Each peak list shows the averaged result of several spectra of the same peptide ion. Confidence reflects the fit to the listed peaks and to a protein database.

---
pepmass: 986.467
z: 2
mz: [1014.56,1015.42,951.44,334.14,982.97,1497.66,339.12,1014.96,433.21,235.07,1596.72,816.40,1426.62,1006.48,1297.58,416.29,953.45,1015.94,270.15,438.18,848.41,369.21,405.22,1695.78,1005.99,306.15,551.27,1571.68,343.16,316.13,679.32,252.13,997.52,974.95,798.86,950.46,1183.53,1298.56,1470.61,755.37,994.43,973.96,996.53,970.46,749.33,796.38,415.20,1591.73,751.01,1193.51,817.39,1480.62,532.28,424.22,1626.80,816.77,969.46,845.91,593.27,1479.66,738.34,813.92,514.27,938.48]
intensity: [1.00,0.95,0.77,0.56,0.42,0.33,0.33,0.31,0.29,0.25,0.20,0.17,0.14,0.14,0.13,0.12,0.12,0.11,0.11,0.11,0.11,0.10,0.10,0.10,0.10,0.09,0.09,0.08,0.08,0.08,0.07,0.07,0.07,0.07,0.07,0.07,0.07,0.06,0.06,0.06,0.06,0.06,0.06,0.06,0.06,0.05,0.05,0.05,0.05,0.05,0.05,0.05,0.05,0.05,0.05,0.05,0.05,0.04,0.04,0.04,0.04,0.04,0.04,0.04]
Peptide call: M[Oxidation]SVVVAENTEHHQLVC[Dioxidation]K (90%)
Modified residues: oxidation on M1 and dioxidation on C16
Formula: C81H134N24O29S2
Calculated monoisotopic mass: 1970.9190 Da
Protein: Magnesium-transporting ATPase, P-type 1 (mgtA, P0ABB8)
Protein positions: 452-468
Order taken from the database: M1-S2, A6-L14, C16-K17
Fragment annotation: 235.07 -> b2, 334.14 -> b3, 433.21 -> b4, 532.28 -> b5, 796.38 -> b14 2+, 845.91 -> b15 2+, 270.15 -> b3-CH4SO, 316.13 -> b3-H2O, 369.21 -> b4-CH4SO, 415.20 -> b4-H2O, 514.27 -> b5-H2O, 306.15 -> a3, 405.22 -> a4

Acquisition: organism=Escherichia coli. Fragmentation technique: HCD.